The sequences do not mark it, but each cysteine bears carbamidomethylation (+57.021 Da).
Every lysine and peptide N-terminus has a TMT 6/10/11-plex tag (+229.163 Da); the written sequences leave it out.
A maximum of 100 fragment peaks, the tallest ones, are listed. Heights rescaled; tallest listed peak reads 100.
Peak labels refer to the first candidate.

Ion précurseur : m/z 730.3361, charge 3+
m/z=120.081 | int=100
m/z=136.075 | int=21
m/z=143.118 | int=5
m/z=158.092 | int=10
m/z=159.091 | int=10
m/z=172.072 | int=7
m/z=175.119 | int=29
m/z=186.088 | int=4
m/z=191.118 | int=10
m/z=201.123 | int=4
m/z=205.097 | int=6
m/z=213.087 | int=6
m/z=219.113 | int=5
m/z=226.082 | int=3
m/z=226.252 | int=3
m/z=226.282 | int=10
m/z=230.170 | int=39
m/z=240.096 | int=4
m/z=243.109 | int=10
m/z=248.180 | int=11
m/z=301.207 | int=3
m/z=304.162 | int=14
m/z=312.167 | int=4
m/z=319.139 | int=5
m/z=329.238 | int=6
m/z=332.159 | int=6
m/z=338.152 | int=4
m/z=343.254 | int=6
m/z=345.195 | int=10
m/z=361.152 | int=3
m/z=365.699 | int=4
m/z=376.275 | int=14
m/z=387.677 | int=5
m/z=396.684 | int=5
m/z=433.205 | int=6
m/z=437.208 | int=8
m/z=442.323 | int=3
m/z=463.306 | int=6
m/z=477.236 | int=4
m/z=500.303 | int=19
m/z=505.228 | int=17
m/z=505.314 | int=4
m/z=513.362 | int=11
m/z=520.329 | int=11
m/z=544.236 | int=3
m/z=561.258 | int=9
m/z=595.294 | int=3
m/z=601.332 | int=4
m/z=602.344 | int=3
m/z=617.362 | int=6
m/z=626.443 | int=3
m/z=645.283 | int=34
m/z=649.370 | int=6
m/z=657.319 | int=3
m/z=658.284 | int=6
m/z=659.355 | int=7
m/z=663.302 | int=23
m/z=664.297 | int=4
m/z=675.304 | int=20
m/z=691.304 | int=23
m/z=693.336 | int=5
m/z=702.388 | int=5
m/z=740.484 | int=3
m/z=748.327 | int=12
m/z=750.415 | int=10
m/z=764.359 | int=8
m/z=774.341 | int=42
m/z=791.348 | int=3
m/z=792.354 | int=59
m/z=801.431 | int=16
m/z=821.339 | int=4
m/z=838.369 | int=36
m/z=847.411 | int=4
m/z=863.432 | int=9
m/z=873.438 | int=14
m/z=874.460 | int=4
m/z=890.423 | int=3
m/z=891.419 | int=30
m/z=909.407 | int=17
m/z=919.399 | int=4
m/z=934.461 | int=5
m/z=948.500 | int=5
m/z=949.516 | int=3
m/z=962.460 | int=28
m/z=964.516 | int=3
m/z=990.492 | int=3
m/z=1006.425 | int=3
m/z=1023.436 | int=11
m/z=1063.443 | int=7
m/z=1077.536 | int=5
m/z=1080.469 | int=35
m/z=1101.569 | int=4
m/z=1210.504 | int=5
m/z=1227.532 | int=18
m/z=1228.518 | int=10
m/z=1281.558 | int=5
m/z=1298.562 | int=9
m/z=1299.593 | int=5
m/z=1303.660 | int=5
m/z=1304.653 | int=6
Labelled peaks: 175.119: y(1), 304.162: y(2), 433.205: y(3), 561.258: y(4), 675.304: y(5), 338.152: y(5)++, 838.369: y(6), 909.407: y(7), 1023.436: y(8), 1080.469: y(9), 1227.532: y(10), 1298.562: y(11), 345.195: b(1), 505.228: b(2), 691.304: b(3), 792.354: b(4), 891.419: b(5), 962.460: b(6), 158.092: y(1)-NH3, 544.236: y(4)-NH3, 658.284: y(5)-NH3, 821.339: y(6)-NH3, 1006.425: y(8)-NH3, 1063.443: y(9)-NH3, 1210.504: y(10)-NH3, 1281.558: y(11)-NH3, 774.341: b(4)-H2O, 477.236: a(2), 663.302: a(3), 764.359: a(4), 863.432: a(5), 934.461: a(6), 172.072: int(GN), 186.088: int(NA), 191.118: int(AF-CO), 201.123: int(TV), 205.097: int(FG), 219.113: int(AF), 243.109: int(NQ), 319.139: int(FGN), 120.081: F immonium, 136.075: Y immonium, 159.091: W immonium, 230.170: cleaved tag
Putative peptide: DCWTVAFGNAYNQEER
Confidence: confident, 99%
Alternative assignments: none found
Monoisotopic mass: 2187.9847 Da
Precursor mass error: +0.8 ppm
Explained intensity: 66%
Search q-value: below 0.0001
Protein match: Dynein axonemal assembly factor 10 (DNAAF10, Q96MX6)
Position in protein: 166-181
Species: Homo sapiens
Precursor neutral mass: 2187.986 Da

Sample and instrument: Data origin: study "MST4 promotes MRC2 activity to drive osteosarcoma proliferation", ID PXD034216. Sample from Homo sapiens. Recorded for this sample: strain: SaOS-2; material: osteosarcoma cells; tmt mix: MST4 overexpression and empty vector control, three replicates each. The peptides come from proteins digested with trypsin. MS instrument: Orbitrap Fusion | fragmentation: HCD.